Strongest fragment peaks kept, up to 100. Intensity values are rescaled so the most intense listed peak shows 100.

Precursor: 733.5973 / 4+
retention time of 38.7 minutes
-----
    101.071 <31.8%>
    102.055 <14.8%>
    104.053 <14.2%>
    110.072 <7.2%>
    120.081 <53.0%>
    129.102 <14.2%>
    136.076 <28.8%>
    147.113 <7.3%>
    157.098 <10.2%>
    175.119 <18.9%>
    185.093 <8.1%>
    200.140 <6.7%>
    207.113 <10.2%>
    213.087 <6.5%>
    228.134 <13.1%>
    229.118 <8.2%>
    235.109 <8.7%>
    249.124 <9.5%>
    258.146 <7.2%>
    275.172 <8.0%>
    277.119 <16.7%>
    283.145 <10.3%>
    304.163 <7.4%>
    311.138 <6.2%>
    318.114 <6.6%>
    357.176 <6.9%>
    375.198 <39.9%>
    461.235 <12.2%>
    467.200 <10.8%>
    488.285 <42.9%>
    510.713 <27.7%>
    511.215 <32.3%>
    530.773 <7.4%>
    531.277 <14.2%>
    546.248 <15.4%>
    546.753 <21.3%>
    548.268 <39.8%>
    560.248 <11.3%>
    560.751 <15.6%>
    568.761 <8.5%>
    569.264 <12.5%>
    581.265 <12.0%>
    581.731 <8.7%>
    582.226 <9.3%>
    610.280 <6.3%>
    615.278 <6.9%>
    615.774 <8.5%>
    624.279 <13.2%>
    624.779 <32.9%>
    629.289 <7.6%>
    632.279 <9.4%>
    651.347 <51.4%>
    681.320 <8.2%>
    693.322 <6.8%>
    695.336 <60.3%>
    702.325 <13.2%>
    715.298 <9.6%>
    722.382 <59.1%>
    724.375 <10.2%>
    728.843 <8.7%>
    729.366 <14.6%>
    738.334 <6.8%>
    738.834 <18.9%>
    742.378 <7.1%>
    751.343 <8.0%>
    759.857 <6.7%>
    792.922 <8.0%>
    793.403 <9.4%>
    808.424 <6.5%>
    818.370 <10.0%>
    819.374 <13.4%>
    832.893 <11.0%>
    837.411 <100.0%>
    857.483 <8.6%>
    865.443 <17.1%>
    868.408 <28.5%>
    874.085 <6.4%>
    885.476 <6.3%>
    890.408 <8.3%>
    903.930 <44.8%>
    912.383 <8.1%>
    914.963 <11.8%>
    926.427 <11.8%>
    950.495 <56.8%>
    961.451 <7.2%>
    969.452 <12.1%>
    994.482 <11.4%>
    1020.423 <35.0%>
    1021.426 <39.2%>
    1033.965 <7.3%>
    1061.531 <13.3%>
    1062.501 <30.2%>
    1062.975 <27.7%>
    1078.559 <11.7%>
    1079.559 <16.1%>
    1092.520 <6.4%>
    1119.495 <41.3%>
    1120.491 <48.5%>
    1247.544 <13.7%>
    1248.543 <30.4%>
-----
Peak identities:
147.11  y(1)
275.17  y(2)
461.24  y(4)
548.27  y(5)
695.34  y(6)
808.42  y(7)
865.44  y(8)
994.48  y(9)
235.11  b(2)
832.89  b(14)²⁺
868.41  b(15)²⁺
903.93  b(16)²⁺
969.45  b(17)²⁺
1033.97  b(18)²⁺
129.10  y(1)-H2O
258.15  y(2)-NH3
207.11  a(2)
318.11  MEG internal
101.07  imm(Q)
102.06  imm(E)
104.05  imm(M)
110.07  imm(H)
120.08  imm(F)
136.08  imm(Y)
Peptide candidates:
  AYNETTAKPFHQEFAAMEGLFSGEQK (highly likely)
Mods: none | Error: +1.9 ppm | Explained intensity: 26% | Cleavages seen: 12 of 25 | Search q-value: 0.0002 | Protein match: Amidohydrolase 3 (Celly_0273, F0RH70)

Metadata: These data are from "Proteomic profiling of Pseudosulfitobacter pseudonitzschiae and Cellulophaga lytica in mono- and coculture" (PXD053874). The study covers Cellulophaga lytica and Pseudosulfitobacter pseudonitzschiae. The proteins had been digested by trypsin. Spectra from Orbitrap Exploris 480, fragmentation method HCD.